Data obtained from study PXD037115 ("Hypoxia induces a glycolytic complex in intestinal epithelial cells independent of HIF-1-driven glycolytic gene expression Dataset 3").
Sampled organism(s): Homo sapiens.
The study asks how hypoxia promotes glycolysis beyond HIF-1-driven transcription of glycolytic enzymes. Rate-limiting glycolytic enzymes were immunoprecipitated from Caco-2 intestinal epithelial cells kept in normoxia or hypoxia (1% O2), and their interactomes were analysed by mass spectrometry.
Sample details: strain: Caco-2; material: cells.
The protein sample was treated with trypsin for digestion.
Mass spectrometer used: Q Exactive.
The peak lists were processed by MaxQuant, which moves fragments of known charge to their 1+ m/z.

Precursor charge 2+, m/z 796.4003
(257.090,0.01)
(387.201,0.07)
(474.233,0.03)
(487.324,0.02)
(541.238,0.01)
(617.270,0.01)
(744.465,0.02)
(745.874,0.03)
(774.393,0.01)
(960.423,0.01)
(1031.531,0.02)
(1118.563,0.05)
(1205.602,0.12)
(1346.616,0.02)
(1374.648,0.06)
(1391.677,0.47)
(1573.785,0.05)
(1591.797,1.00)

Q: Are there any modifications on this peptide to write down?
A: None.

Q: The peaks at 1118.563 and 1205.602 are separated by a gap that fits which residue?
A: Spacing 87.039 -> serine (S), residue mass 87.032.

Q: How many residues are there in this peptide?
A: Number of residues: 14.

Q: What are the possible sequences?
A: TVWSSGDDKEQLVK 0.99

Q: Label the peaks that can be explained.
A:
387.201  b3
474.233  b4
487.324  y4
617.270  b11^2
744.465  y6
745.874  y13^2
1031.531  y9
1118.563  y10
1205.602  y11
1346.616  b12
1374.648  y12-NH3
1391.677  y12
1591.797  prec